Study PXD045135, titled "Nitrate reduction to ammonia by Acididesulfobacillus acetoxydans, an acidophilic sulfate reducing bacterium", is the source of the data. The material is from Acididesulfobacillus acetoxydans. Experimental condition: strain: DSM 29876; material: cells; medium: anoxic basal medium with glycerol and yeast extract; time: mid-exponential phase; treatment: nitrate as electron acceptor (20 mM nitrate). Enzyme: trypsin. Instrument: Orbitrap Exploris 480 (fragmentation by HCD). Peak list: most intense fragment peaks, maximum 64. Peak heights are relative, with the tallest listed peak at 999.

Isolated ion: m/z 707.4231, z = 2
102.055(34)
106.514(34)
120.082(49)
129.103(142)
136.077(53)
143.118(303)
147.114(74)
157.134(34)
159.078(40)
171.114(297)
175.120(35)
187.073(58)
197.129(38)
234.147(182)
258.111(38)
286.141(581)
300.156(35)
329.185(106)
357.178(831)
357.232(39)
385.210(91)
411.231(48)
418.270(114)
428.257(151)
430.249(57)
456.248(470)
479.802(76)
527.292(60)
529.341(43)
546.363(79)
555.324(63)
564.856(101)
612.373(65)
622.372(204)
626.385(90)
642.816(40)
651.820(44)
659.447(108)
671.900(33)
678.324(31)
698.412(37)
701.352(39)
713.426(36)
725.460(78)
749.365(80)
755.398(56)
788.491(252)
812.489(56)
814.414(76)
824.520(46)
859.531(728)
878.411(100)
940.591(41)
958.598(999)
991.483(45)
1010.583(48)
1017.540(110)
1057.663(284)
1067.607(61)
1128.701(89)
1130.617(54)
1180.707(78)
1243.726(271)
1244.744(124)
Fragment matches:
147.114	y1 +K
234.147	y2 +S
418.270	y4 +AI
546.363	y5 +K
659.447	y6 +L
788.491	y7 +E
859.531	y8 +A
958.598	y9 +V
479.802	y9 2+
1057.663	y10 +V
529.341	y10 2+
1128.701	y11 +A
564.856	y11 2+
1243.726	y12 +D
622.372	y12 2+
671.900	y13 2+ +V
171.114	b2 +AV
286.141	b3 +D
357.178	b4 +A
456.248	b5 +V
555.324	b6 +V
755.398	b8 +AE
1067.607	b11 +LKA
1180.707	b12 +I
129.103	y1-H2O
940.591	y9-H2O
143.118	a2
329.185	a4
698.412	precursor-H2O 2+
159.078	int. DA-CO
187.073	int. DA
300.156	int. VAE
385.210	int. VDAV
102.055	immonium E
Proposed peptide: AVDAVVAELKAISK
Match probability: 99%
PTMs: none; Precursor error: +5.5 ppm; Bond coverage: 13 of 13; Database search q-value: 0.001; From protein: Chaperonin GroEL (groEL, A0A8S0XW11); Residues: 122-135; Organism: Acididesulfobacillus acetoxydans